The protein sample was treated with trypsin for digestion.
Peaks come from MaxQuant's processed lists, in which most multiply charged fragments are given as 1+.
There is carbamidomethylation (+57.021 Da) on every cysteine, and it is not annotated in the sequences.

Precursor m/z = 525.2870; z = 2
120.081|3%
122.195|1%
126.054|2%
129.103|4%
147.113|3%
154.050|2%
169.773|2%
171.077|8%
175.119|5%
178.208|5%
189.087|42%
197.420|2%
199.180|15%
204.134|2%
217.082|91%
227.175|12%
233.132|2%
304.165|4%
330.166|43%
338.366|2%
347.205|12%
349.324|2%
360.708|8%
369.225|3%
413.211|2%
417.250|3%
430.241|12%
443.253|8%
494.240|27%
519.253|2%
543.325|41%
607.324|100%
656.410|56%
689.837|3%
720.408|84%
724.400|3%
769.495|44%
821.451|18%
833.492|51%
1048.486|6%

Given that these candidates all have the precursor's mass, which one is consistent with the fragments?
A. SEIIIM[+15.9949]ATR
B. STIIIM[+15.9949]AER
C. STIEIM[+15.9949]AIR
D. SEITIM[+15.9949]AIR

Select A (SEIIIM[+15.9949]ATR). Ion types: b and y; matched: 12 for A, 3 for B, 2 for C and 7 for D.

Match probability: 99%
Peak identities:
175.119	y1
189.087	a2
199.180	int II-CO
217.082	b2
227.175	int II
304.165	y5^2
330.166	b3
347.205	y3
360.708	y6^2
417.250	y7^2
430.241	y4-CH4SO
443.253	b4
494.240	y4
543.325	y5-CH4SO
607.324	y5
656.410	y6-CH4SO
720.408	y6
769.495	y7-CH4SO
833.492	y7